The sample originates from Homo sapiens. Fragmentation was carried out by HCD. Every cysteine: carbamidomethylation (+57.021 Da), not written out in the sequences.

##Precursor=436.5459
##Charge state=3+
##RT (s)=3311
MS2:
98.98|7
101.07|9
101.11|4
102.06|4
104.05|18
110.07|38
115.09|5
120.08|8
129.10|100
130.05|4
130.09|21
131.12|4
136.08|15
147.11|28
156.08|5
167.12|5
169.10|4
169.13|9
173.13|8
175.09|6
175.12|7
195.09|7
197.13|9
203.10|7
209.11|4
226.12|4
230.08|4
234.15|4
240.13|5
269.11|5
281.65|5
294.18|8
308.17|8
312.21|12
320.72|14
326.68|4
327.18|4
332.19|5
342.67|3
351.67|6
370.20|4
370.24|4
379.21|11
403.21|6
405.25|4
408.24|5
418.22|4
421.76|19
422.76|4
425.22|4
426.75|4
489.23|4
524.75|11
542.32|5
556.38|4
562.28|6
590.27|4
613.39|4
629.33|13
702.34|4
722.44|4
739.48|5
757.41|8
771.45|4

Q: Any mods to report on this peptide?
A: No, none.

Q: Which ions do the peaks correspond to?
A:
m/z 147.11: y1 +K
m/z 294.18: y2 +F
m/z 425.22: y3 +M
m/z 562.28: y4 +H
m/z 281.65: y4²⁺
m/z 403.21: y6²⁺ +DK
m/z 489.23: y8²⁺ +GD
m/z 524.75: y9²⁺ +A
m/z 590.27: y10²⁺ +M
m/z 129.10: y1-H2O
m/z 130.09: y1-NH3
m/z 101.11: a1
m/z 104.05: immonium M
m/z 110.07: immonium H
m/z 120.08: immonium F

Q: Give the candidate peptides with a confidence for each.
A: KMAGDDKHMFK
Estimated probability: 99%
Runners-up: none in contention